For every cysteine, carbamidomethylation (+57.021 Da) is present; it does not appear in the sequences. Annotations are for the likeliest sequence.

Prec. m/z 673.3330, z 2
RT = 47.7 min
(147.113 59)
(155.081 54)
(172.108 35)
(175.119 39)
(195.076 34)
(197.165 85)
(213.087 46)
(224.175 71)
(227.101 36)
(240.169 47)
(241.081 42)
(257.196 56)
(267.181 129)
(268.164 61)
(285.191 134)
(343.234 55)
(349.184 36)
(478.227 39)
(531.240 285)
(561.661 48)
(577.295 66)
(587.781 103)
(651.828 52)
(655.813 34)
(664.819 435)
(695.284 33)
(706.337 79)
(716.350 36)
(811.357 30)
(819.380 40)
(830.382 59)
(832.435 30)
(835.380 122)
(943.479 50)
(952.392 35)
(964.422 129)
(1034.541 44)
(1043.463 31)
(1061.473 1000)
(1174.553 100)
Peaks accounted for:
y1 175.119
y3 349.184
y4 478.227
y5 577.295
y6 706.337
y7 835.380
y8 964.422
y9 1061.473
y9(2+) 531.240
y10 1174.553
y10(2+) 587.781
b1 172.108
b2 285.191
y9-H2O 1043.463
b2-H2O 267.181
b2-NH3 268.164
a2 257.196
precursor-NH3(2+) 664.819
int(PE) 227.101
Ranking:
1. [+43.0058]-KLPEEEVESSR, secure
Elemental formula: C55H92N16O23
Explained intensity: 75%
Neutral mass: 1344.651 Da
Order not fixed by the main ion series: none

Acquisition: Species: Homo sapiens. The digestion used trypsin. The fragments were produced by HCD.